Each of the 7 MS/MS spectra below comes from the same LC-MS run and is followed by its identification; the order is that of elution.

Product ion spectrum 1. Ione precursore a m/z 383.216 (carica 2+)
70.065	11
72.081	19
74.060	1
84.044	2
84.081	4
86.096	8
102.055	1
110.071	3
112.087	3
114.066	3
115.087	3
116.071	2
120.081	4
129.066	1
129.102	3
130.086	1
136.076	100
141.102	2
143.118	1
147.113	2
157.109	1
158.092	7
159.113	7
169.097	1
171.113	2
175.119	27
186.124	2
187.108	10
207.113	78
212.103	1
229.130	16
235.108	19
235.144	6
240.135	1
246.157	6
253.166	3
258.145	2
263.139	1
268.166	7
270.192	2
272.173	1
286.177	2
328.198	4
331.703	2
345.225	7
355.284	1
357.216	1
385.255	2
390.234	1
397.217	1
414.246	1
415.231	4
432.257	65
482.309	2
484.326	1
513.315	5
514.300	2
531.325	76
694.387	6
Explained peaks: [(175.119, "y1"), (246.157, "y2"), (345.225, "y3"), (432.257, "y4"), (531.325, "y5"), (694.387, "y6"), (235.108, "b2"), (157.109, "y1-18"), (158.092, "y1-17"), (229.130, "y2-17"), (328.198, "y3-17"), (414.246, "y4-18"), (415.231, "y4-17"), (513.315, "y5-18"), (514.300, "y5-17"), (207.113, "a2"), (143.118, "VA-28 internal"), (159.113, "VS-28 internal"), (169.097, "VS-18 internal"), (171.113, "VA internal"), (187.108, "VS internal"), (235.144, "YV-28 internal"), (240.135, "SVA-18 internal"), (258.145, "SVA internal"), (263.139, "YV internal"), (268.166, "VSV-18 internal"), (286.177, "VSV internal"), (357.216, "VSVA internal"), (72.081, "immonium V"), (112.087, "immonium R-17"), (136.076, "immonium Y")]
Call: AYVSVAR, confident
Calculated mass: 764.4181 Da; Bond coverage: 6 of 6

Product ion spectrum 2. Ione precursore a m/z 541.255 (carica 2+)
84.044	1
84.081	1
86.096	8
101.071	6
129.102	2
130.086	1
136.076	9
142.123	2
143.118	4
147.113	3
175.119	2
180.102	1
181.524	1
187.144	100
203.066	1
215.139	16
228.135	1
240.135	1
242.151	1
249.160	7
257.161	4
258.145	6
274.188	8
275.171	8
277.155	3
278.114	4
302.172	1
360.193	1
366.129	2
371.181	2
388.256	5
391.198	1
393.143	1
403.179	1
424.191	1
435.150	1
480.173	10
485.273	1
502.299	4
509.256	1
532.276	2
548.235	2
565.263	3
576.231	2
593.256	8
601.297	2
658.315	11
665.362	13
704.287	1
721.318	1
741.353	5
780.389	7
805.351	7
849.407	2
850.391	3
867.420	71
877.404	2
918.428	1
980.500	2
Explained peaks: [(175.119, "y1"), (274.188, "y2"), (601.297, "y5"), (658.315, "y6"), (805.351, "y7"), (403.179, "y7^2"), (918.428, "y8"), (277.155, "b2"), (424.191, "b3"), (257.161, "y2-17"), (741.353, "y7-64"), (371.181, "y7-64^2"), (360.193, "b3-64"), (249.160, "a2"), (509.256, "parent-64^2"), (86.096, "immonium L/I"), (136.076, "immonium Y")]
Call: YLM[Oxidation]GPDDVR, confident
Calculated mass: 1080.4910 Da; Bond coverage: 6 of 8

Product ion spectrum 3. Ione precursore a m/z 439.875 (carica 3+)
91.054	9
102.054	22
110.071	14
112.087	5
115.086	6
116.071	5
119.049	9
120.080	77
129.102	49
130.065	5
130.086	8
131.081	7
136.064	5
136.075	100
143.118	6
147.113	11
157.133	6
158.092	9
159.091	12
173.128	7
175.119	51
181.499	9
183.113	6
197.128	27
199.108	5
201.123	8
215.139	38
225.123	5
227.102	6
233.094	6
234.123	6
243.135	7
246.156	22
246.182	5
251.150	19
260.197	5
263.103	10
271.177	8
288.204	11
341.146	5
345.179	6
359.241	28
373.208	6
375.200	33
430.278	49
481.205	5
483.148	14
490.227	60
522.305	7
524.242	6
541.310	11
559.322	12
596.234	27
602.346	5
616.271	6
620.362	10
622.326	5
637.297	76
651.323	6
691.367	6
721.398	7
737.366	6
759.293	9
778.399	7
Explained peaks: [(175.119, "y1"), (288.204, "y2"), (359.241, "y3"), (430.278, "y4"), (559.322, "y5"), (251.150, "b2"), (481.205, "b4"), (596.234, "b5"), (759.293, "b6"), (158.092, "y1-17"), (271.177, "y2-17"), (541.310, "y5-18"), (483.148, "HDDD internal"), (102.054, "immonium E"), (110.071, "immonium H"), (112.087, "immonium R-17"), (136.075, "immonium Y")]
Call: LHDDDYEAALR, confident
Calculated mass: 1316.5997 Da; Bond coverage: 8 of 10

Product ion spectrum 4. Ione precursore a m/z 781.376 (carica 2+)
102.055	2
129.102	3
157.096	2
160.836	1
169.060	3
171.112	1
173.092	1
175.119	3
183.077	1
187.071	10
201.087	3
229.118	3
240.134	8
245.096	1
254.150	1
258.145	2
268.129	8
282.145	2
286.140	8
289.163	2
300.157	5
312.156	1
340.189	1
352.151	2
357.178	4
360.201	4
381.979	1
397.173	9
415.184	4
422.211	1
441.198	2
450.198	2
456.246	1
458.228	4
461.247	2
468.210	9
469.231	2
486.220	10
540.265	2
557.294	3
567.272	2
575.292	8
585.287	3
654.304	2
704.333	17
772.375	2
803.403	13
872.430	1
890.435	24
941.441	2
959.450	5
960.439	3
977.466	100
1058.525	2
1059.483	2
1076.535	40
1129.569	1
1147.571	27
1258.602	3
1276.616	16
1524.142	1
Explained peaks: [(175.119, "y1"), (289.163, "y2"), (360.201, "y3"), (461.247, "y4"), (575.292, "y5"), (704.333, "y6"), (803.403, "y7"), (890.435, "y8"), (977.466, "y9"), (1076.535, "y10"), (1147.571, "y11"), (1276.616, "y12"), (187.071, "b2"), (286.140, "b3"), (415.184, "b4"), (486.220, "b5"), (585.287, "b6"), (872.430, "y8-18"), (959.450, "y9-18"), (960.439, "y9-17"), (1058.525, "y10-18"), (1129.569, "y11-18"), (1258.602, "y12-18"), (169.060, "b2-18"), (268.129, "b3-18"), (397.173, "b4-18"), (468.210, "b5-18"), (567.272, "b6-18"), (654.304, "b7-18"), (102.055, "a1"), (258.145, "a3"), (458.228, "a5"), (557.294, "a6"), (772.375, "parent-18^2"), (129.102, "GV-28 internal"), (157.096, "GV internal"), (171.112, "AV internal"), (173.092, "TA internal"), (183.077, "EA-18 internal"), (201.087, "EA internal"), (229.118, "VE internal"), (282.145, "VEA-18 internal"), (300.157, "VEA internal"), (357.178, "GVEA internal")]
Call: EGVEAVSSVENTANR, confident
Calculated mass: 1560.7380 Da; Bond coverage: 13 of 14

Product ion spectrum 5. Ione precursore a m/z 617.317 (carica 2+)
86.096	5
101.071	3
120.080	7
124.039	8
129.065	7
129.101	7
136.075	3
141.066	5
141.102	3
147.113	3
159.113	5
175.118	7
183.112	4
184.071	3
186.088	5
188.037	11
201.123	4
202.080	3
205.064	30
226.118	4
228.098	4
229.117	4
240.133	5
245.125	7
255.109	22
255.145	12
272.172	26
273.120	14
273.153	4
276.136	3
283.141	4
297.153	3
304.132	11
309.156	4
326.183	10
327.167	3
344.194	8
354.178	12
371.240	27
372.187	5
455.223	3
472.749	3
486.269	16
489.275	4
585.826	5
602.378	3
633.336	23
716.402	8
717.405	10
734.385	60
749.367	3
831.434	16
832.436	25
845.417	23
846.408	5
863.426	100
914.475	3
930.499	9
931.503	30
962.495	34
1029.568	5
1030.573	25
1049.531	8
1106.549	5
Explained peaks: [(175.118, "y1"), (489.275, "y4"), (716.402, "y6"), (831.434, "y7"), (930.499, "y8"), (1029.568, "y9"), (205.064, "b2"), (304.132, "b3"), (141.066, "b2-64"), (240.133, "b3-64"), (276.136, "a3"), (86.096, "immonium L/I")]
Call: GM[Oxidation]VVDNLNSLR, fairly confident
Calculated mass: 1232.6183 Da; Bond coverage: 6 of 10
Another precursor seems to contribute: AGGSVETFDVPR/2 at m/z 617.81, with b2 129.065, b3 186.088, y2 272.172, b4 273.120, y3 371.240, b5 372.187, y4 486.269, y5 633.336, y6 734.385, y7 863.426, y8 962.495, y9 1049.531, y10 1106.549

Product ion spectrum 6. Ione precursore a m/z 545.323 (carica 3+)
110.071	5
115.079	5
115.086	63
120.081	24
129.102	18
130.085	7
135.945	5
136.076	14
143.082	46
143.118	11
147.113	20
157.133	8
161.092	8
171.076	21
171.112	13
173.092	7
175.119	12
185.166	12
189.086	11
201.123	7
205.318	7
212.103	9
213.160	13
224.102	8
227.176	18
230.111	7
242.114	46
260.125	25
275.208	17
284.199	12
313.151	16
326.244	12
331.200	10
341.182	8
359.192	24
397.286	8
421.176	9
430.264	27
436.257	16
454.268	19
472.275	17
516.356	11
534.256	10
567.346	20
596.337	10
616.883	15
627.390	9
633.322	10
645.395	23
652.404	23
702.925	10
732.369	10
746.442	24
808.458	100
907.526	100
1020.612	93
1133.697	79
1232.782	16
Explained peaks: [(147.113, "y1"), (275.208, "y2"), (516.356, "y4"), (645.395, "y5"), (808.458, "y6"), (907.526, "y7"), (454.268, "y7^2"), (1020.612, "y8"), (1133.697, "y9"), (567.346, "y9^2"), (616.883, "y10^2"), (652.404, "y11^2"), (702.925, "y12^2"), (746.442, "y13^2"), (143.082, "b2"), (230.111, "b3"), (129.102, "y1-18"), (130.085, "y1-17"), (627.390, "y5-18"), (212.103, "b3-18"), (313.151, "b4-18"), (596.337, "b7-18"), (115.086, "a2"), (143.118, "AV-28 internal"), (161.092, "ST-28 internal"), (171.076, "ST-18 internal"), (171.112, "AV internal"), (173.092, "TA internal"), (185.166, "VL-28 internal"), (189.086, "ST internal"), (213.160, "VL internal"), (227.176, "LL internal"), (242.114, "AST-18 internal"), (260.125, "AST internal"), (284.199, "AVL internal"), (326.244, "VLL internal"), (359.192, "STAV internal"), (421.176, "YEQ internal"), (534.256, "YEQL internal"), (136.076, "immonium Y")]
Call: AASTAVLLVYEQLKK, confident
Calculated mass: 1632.9451 Da; Bond coverage: 12 of 14

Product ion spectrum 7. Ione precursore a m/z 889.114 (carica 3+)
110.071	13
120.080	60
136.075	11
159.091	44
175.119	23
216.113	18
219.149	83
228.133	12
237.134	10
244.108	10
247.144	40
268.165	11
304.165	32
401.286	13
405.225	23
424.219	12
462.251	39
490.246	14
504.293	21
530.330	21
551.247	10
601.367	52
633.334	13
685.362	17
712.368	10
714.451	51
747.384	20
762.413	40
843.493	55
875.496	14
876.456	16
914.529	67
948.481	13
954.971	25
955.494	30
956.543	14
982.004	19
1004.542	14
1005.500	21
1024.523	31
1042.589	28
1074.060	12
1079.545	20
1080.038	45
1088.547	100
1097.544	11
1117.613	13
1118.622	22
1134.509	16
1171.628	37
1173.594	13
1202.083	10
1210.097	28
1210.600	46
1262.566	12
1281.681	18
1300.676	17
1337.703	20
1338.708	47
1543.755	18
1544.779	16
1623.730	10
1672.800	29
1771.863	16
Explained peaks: [(175.119, "y1"), (401.286, "y3"), (530.330, "y4"), (601.367, "y5"), (714.451, "y6"), (843.493, "y7"), (914.529, "y8"), (1042.589, "y9"), (1171.628, "y10"), (1300.676, "y11"), (1543.755, "y13"), (1672.800, "y14"), (1771.863, "y15"), (954.971, "y16^2"), (1088.547, "y19^2"), (1210.097, "y21^2"), (247.144, "b2"), (304.165, "b3"), (490.246, "b4"), (1623.730, "b14"), (1079.545, "y19-18^2"), (1080.038, "y19-17^2"), (876.456, "b8-18"), (219.149, "a2"), (462.251, "a4"), (216.113, "GW-28 internal"), (237.134, "HV internal"), (244.108, "GW internal"), (268.165, "PGI internal"), (405.225, "PGIH internal"), (504.293, "PGIHV internal"), (633.334, "PGIHVE internal"), (110.071, "immonium H"), (120.080, "immonium F"), (159.091, "immonium W"), (1210.600, "y21^2 M+1")]
Call: FVGWPGIHVENEEEQAEIAELLR, confident
Calculated mass: 2664.3184 Da; Bond coverage: 17 of 22

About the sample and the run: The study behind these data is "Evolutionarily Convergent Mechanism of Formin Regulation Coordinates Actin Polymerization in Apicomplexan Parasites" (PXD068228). Species sampled: Toxoplasma gondii ME49. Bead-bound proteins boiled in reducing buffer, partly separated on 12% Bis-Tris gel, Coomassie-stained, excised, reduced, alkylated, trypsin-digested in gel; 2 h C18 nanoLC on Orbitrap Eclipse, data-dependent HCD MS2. Sample conditions: strain: ME49; extract: in-gel tryptic digest. Digestion enzyme: trypsin. Measurements were performed with Orbitrap Eclipse as the instrument.